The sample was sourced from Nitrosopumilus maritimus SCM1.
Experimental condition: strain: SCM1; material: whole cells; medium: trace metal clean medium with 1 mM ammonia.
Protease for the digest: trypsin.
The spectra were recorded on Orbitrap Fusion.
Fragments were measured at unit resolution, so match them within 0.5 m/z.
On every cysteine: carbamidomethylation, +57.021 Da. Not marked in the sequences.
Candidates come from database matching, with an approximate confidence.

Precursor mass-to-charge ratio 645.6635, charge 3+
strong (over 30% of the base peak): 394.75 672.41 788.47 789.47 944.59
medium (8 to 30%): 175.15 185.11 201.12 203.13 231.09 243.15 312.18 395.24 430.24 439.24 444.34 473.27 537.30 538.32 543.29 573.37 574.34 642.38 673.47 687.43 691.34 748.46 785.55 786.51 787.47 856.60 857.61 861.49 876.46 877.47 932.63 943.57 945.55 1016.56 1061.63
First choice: MGSLQGILESMPGLSGMVK
Conf.: 90%
Mass error: +0.6 ppm | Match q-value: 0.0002 | Protein match: Signal recognition particle 54 kDa protein (srp54, A9A214) | Protein positions: 340-358 | Species: Nitrosopumilus maritimus
Marked peaks: 788.47 (y8), 672.41 (y13-H2O++), 394.75 (y8++), 789.47 (y8 M+1), 574.34 (b6), 687.43 (b7), 691.34 (y7), 1016.56 (b10), 642.38 (b13-H2O++)